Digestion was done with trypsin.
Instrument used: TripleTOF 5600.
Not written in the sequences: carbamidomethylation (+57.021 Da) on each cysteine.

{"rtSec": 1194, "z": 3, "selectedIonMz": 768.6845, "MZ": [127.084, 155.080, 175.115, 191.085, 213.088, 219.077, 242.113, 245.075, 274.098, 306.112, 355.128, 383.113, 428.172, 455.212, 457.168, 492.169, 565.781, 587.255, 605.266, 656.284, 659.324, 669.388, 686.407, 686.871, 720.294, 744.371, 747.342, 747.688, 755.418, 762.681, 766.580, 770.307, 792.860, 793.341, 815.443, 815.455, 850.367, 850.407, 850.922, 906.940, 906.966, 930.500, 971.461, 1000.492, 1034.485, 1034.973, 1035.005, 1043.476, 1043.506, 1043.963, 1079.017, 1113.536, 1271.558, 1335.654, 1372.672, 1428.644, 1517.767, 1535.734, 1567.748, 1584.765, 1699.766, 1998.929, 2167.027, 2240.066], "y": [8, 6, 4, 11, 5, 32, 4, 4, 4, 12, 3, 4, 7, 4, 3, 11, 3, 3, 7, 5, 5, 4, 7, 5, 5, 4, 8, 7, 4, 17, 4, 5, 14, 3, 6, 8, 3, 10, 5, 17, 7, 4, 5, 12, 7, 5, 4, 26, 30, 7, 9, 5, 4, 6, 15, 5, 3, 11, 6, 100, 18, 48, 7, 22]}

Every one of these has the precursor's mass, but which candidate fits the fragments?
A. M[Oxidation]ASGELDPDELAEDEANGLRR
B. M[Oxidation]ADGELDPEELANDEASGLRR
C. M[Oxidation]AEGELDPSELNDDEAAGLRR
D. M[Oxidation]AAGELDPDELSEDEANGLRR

Pick A, M[Oxidation]ASGELDPDELAEDEANGLRR. b and y ions matched to peaks: 18 for A, 3 for B, 3 for C and 5 for D.

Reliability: 99%
Peaks accounted for:
155.080,b2-64
191.085,a2
213.088,DP internal
219.077,b2
242.113,b3-64
245.075,DE internal
306.112,b3
455.212,ELDP internal
492.169,b5
565.781,y10(2+)
587.255,b6-18
605.266,b6
656.284,b7-64
669.388,y6-17
686.407,y6
720.294,b7
744.371,y13(2+)
762.681,precursor-18(3+)
815.443,y7
850.407,y15(2+)
906.940,y16(2+)
971.461,y17(2+)
1034.485,y19-18(2+)
1034.973,y19-17(2+)
1043.476,y19(2+)
1079.017,y20(2+)
1113.536,y10-17
1372.672,y12
1567.748,y14-17
1584.765,y14
1699.766,y15
1998.929,y18